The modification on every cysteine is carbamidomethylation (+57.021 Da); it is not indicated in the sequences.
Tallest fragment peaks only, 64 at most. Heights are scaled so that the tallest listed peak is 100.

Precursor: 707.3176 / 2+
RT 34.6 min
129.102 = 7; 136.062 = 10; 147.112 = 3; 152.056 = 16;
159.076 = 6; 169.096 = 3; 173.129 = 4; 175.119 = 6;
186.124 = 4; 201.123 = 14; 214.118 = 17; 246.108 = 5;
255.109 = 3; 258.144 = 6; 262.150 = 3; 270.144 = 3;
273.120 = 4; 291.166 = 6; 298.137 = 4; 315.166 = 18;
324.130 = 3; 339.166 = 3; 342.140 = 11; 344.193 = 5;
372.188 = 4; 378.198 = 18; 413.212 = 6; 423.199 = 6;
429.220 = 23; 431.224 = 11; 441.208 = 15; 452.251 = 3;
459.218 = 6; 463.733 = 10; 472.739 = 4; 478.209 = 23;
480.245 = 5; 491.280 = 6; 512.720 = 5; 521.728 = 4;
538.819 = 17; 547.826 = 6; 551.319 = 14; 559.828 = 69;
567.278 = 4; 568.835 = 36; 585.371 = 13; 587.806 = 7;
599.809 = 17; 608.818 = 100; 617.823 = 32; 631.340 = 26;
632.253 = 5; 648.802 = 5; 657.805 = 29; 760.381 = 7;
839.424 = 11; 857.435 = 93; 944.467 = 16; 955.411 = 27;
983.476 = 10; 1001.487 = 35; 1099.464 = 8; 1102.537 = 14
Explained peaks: y1 (147.112); y3 (291.166); y4 (378.198); y5 (491.280); y9 (955.411); y9 2+ (478.209); y10 2+ (521.728); y11 (1099.464); b3 (214.118); b4 (315.166); b5 (372.188); b6 (459.218); y1-H2O (129.102); y7-H3PO4 (631.340); y8-H3PO4 (760.381); y9-H3PO4 (857.435); y9-H3PO4 2+ (429.220); y10-H3PO4 (944.467); y10-H3PO4 2+ (472.739); y10-H2O 2+ (512.720); y11-H3PO4 (1001.487); y12-H3PO4 (1102.537); b6-H2O (441.208); a3 (186.124); a5 (344.193); a6 (431.224); int TG (159.076); int VT-CO (173.129); int VT (201.123); int TGS (246.108); int GVT (258.144); int PEA (298.137)
Match: GGVTGSPEAS(ph)ISGSK
Match probability: 99%
Modified residues: phosphorylation on S10
Monoisotopic mass: 1412.6185 Da
Share of listed intensity explained: 49%
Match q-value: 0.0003
Protein: AHNAK nucleoprotein (Ahnak, E9Q616)
Location: 5499-5513
Protein's organism: Mus musculus
Neutral mass: 1412.621 Da
Order taken from the database: G1-V3, P7-S10, G13-S14

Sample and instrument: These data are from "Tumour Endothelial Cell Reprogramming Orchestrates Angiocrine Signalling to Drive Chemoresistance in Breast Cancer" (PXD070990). Origin (species): Mus musculus. Cells lysed in 8 M urea, reduced, alkylated, trypsin-bead digested, C18 desalted; phosphopeptides enriched with TiO2; label-free LC-MS/MS on Q Exactive, Mascot search, Pescal quantification. Proteolysis: trypsin. What were the spectra measured on? Q Exactive.